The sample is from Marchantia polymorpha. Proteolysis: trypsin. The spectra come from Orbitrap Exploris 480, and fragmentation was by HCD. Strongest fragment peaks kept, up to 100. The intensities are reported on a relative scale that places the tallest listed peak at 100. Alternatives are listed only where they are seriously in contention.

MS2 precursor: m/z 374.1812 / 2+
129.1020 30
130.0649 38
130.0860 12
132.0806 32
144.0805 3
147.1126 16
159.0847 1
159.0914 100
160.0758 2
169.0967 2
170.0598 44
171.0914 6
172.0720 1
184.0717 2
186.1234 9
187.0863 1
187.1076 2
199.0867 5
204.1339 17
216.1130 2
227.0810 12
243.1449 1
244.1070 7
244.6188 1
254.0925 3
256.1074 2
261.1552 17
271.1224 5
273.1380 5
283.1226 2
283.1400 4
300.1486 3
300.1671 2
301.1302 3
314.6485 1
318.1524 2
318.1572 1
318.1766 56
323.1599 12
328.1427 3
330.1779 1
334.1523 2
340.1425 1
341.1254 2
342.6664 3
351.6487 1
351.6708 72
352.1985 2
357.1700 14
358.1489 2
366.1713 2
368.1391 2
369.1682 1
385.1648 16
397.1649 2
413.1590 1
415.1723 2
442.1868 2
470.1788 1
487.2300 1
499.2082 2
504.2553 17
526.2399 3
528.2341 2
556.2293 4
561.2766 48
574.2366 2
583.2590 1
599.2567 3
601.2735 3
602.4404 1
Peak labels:
147.1126  y1 +K
204.1339  y2 +G
261.1552  y3 +G
318.1766  y4 +G
504.2553  y5 +W
561.2766  y6 +G
244.1070  b2 +WG
129.1020  y1-H2O
130.0860  y1-NH3
186.1234  y2-H2O
187.1076  y2-NH3
243.1449  y3-H2O
300.1671  y4-H2O
487.2300  y5-NH3
216.1130  a2
172.0720  internal GGG
301.1302  internal GWG
358.1489  internal GWGG
159.0914  imm(W)
Match: WGWGGGK
Match probability: 99%
Monoisotopic mass: 746.3500 Da | Bond coverage: 6 of 6 | Species: Marchantia polymorpha | Precursor neutral mass: 746.348 Da | Residues the ladder does not order: none